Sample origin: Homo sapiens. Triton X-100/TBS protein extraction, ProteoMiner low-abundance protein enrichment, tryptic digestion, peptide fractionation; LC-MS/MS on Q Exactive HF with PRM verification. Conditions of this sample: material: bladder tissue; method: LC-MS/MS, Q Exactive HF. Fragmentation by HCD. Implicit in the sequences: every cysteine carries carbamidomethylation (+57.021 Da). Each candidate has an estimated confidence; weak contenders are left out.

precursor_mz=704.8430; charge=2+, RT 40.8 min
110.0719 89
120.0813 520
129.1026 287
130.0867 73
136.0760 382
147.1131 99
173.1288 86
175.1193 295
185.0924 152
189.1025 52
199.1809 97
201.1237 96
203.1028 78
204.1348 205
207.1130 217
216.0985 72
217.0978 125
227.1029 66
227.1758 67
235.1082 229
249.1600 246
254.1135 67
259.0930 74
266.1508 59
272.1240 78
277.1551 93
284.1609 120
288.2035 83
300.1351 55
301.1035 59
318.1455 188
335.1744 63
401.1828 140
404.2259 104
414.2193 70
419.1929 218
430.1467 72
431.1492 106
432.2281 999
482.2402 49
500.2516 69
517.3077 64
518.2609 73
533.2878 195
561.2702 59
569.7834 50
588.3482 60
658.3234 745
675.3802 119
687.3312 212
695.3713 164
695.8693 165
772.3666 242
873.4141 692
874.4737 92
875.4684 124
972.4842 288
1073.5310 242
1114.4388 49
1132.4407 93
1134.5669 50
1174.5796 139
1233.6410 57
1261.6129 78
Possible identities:
1) FSTTVTNPEPMGK - secure, 99%
Modifications: none; Chemical formula: C61H97N15O21S; Explained intensity: 62%; Protein's organism: Homo sapiens; Observed mass: 1407.671 Da
What each peak is: 120.0813 (imm. F) | 129.1026 (y1-H2O+) | 130.0867 (y1-NH3+) | 147.1131 (y1+) | 173.1288 (internal-TV-CO) | 185.0924 (internal-TT-H2O) | 201.1237 (internal-TV) | 203.1028 (internal-TT) | 204.1348 (y2+) | 207.1130 (a2+) | 216.0985 (internal-TN) | 217.0978 (b2-H2O+) | 227.1029 (internal-PE) | 235.1082 (b2+) | 318.1455 (b3-H2O+) | 335.1744 (y3+) | 414.2193 (y4-H2O+) | 419.1929 (b4-H2O+) | 432.2281 (y4+) | 518.2609 (b5-H2O+) | 561.2702 (y5+) | 658.3234 (y6+) | 772.3666 (y7+) | 873.4141 (y8+) | 972.4842 (y9+) | 1073.5310 (y10+) | 1174.5796 (y11+) | 1261.6129 (y12+)